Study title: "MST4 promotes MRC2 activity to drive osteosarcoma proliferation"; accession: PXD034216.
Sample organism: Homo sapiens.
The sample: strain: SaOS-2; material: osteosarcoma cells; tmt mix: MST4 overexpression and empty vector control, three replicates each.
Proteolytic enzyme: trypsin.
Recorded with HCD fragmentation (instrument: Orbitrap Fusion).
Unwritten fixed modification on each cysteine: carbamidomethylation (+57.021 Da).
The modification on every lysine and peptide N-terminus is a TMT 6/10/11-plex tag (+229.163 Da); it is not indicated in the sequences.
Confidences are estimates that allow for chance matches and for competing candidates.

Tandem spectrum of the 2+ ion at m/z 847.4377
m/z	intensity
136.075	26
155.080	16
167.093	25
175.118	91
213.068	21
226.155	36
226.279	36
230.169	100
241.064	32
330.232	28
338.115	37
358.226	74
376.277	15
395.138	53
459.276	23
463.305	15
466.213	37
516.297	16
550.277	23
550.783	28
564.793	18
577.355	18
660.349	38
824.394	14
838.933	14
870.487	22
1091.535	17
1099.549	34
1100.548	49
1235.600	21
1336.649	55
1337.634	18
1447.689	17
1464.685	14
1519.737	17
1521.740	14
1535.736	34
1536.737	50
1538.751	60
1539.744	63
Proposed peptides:
* QTGSGPLGNSYVER (very strong)
Modified residues: only the fixed ones
Calculated mass: 1692.8634 Da
Source protein: Death domain-associated protein 6 (DAXX, Q9UER7)
Taxon: Homo sapiens
Observed mass: 1692.861 Da
Order not fixed by the main ion series: S4-G5, P6-L7, G8-E13
Fragment matches: y1+ (175.118), y7+ (824.394), y12+ (1235.600), y13+ (1336.649), b1+ (358.226), b2+ (459.276), b3+ (516.297), b5+ (660.349), b7+ (870.487), a1+ (330.232), imm Y (136.075), intact tag (230.169)